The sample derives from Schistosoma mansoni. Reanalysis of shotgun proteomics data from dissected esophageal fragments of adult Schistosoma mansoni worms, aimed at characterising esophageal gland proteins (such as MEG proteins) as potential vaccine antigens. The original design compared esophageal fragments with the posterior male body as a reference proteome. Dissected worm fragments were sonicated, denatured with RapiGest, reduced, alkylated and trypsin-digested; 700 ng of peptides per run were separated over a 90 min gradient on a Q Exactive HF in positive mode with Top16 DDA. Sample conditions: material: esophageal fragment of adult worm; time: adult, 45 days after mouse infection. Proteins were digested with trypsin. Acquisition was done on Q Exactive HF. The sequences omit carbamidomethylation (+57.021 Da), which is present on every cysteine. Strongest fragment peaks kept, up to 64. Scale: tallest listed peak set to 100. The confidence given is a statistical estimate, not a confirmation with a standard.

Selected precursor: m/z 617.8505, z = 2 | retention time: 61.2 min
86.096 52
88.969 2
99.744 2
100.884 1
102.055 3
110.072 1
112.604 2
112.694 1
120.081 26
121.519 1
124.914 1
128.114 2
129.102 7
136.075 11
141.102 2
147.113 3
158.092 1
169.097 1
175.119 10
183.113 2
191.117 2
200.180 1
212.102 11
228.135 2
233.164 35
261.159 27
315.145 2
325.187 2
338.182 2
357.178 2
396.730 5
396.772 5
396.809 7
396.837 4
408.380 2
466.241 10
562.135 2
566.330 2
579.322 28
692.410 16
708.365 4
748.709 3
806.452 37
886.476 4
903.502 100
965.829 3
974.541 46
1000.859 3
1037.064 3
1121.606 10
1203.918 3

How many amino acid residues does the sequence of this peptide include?
Peptide length = 10 residues.

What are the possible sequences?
{"IFAPNILQYR": 0.99}

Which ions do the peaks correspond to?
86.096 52 imm L/I
88.969 2 unassigned
99.744 2 unassigned
100.884 1 unassigned
102.055 3 unassigned
110.072 1 unassigned
112.604 2 unassigned
112.694 1 unassigned
120.081 26 imm F
121.519 1 unassigned
124.914 1 unassigned
128.114 2 unassigned
129.102 7 unassigned
136.075 11 imm Y
141.102 2 internal-AP-CO
147.113 3 unassigned
158.092 1 y1-NH3
169.097 1 internal-AP
175.119 10 y1
183.113 2 unassigned
191.117 2 unassigned
200.180 1 unassigned
212.102 11 internal-PN
228.135 2 internal-NI
233.164 35 a2
261.159 27 b2
315.145 2 unassigned
325.187 2 internal-PNI
338.182 2 y2
357.178 2 unassigned
396.730 5 unassigned
396.772 5 unassigned
396.809 7 unassigned
396.837 4 unassigned
408.380 2 unassigned
466.241 10 y3
562.135 2 unassigned
566.330 2 internal-PNILQ
579.322 28 y4
692.410 16 y5
708.365 4 unassigned
748.709 3 unassigned
806.452 37 y6
886.476 4 y7-NH3
903.502 100 y7
965.829 3 unassigned
974.541 46 y8
1000.859 3 unassigned
1037.064 3 unassigned
1121.606 10 y9
1203.918 3 unassigned

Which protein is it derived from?
TROVE domain-containing protein (A0A5K4F375), residues 2769 to 2778; it is shared, with other genes numbering 2.

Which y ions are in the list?
y1, y2, y3, y4, y5, y6, y7, y8 and y9.

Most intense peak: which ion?
Ion y7 is the peak at m/z 903.502: the last 7 residues (PNILQYR), charge 1+.